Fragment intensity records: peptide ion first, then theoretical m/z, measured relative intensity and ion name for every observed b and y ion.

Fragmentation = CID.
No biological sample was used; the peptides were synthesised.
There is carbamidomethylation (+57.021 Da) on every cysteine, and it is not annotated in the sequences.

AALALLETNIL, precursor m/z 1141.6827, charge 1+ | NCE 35
327.203 1 b4
359.229 1 y3
440.287 2 b5
460.277 1 y4
553.371 5 b6
589.319 1 y5
682.413 9 b7
702.403 1 y6
783.461 7 b8
815.487 1 y7
886.524 1 y8
897.504 32 b9
999.608 1 y9
1010.588 100 b10
1070.646 1 y10

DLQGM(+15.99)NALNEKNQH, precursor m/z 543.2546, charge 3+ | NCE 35
156.077 3 y1
229.118 10 b2
284.135 1 y2
328.162 1 y5++
357.177 7 b3
385.183 5 y6++
398.178 2 y3
414.198 4 b4
441.725 10 y7++
526.273 33 y4
534.265 43 y9++
561.234 3 b5
607.783 8 y10++
636.294 100 y11++
655.316 4 y5
672.814 5 b12++
675.277 3 b6
700.323 48 y12++
736.844 5 b13++
746.314 3 b7
756.865 2 y13++
769.359 2 y6
859.398 2 b8
882.443 1 y7
953.480 1 y8
973.441 1 b9
1067.523 1 y9
1102.483 1 b10
1344.621 1 b12

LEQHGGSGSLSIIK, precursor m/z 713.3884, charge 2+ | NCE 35
243.134 5 b2
260.197 10 y2
355.167 3 b7++
359.229 6 y7++
371.193 8 b3
373.281 4 y3
383.678 2 b8++
427.194 4 b9++
431.256 1 y9++
460.313 12 y4
483.736 7 b10++
508.251 21 b4
527.252 5 b11++
528.296 42 y11++
565.273 15 b5
573.397 4 y5
583.794 100 b12++
592.325 32 y12++
622.294 10 b6
640.336 8 b13++
656.846 12 y13++
660.429 13 y6
709.326 1 b7
717.451 3 y7
766.348 4 b8
804.483 12 y8
853.380 6 b9
861.504 22 y9
918.525 90 y10
966.464 8 b10
1053.496 11 b11
1055.584 49 y11
1166.580 21 b12
1183.643 4 y12
1279.664 31 b13
1312.686 1 y13

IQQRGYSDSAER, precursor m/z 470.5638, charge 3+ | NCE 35
175.119 3 y1
231.619 1 y4++
242.150 18 b2
263.658 2 b4++
292.169 1 b5++
304.162 3 y2
332.648 1 y6++
370.208 1 b3
373.701 8 b6++
375.199 9 y3
414.180 1 y7++
417.217 4 b7++
442.691 1 y8++
462.231 16 y4
474.730 1 b8++
518.246 1 b9++
520.741 5 y9++
526.310 1 b4
553.765 1 b10++
577.258 16 y5
583.331 1 b5
584.771 100 y10++
618.286 2 b11++
648.800 34 y11++
664.290 16 y6
746.394 4 b6
827.353 1 y7
833.426 1 b7
884.374 1 y8
948.453 1 b8

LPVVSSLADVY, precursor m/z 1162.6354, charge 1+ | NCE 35
396.177 1 y3
409.281 2 b4
467.214 1 y4
496.313 3 b5
580.298 1 y5
583.345 6 b6
667.330 1 y6
696.429 8 b7
754.362 1 y7
767.466 12 b8
853.430 2 y8
882.493 60 b9
952.499 1 y9
981.562 100 b10
1049.551 1 y10